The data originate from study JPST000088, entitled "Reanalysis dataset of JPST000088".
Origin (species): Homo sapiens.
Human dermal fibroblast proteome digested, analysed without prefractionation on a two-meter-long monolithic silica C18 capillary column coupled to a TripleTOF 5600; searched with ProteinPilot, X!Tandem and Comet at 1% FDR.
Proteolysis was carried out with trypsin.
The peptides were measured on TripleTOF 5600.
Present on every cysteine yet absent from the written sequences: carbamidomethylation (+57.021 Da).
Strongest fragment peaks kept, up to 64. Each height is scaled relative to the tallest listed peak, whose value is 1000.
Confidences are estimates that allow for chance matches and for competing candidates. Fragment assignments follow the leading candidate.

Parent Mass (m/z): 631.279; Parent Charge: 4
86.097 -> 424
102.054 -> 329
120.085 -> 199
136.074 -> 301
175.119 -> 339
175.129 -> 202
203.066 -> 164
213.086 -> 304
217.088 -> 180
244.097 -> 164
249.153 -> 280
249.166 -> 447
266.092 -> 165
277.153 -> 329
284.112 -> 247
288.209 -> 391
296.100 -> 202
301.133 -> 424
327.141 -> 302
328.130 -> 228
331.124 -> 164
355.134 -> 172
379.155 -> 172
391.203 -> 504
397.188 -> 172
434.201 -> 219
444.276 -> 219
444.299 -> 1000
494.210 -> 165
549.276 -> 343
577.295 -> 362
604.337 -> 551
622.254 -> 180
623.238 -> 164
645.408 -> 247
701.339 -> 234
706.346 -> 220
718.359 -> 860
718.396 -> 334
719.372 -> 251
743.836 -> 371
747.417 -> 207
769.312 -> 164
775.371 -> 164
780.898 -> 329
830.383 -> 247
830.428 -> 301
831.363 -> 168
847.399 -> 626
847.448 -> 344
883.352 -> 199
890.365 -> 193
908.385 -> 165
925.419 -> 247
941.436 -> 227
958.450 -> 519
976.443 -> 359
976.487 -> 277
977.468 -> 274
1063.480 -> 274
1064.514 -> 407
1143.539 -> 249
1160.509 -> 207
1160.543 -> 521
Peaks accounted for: 175.119 y1 +R | 444.299 y4 +GVI | 718.359 y6 +NC | 847.399 y7 +E | 976.443 y8 +E | 1063.480 y9 +S | 1160.543 y10 +P | 743.836 y13^2+ +PDN | 277.153 b2 +YL | 391.203 b3 +N | 908.385 b7 | 701.339 y6-NH3 | 830.383 y7-NH3 | 958.450 y8-H2O | 890.365 b7-H2O | 331.124 int SDQ | 86.097 Imm-L/I | 102.054 Imm-E | 136.074 Imm-Y
Top candidate: YLNWESDQPDNPSEENCGVIR (high, 99%)
Mods: only the fixed ones
Chemical formula: C106H156N30O40S
Calculated monoisotopic mass: 2521.0816 Da
Matched intensity: 40%
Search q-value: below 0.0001
Residues the ladder does not order: Y1-L2, W4-D7, P9-N11, N16-C17, G18-I20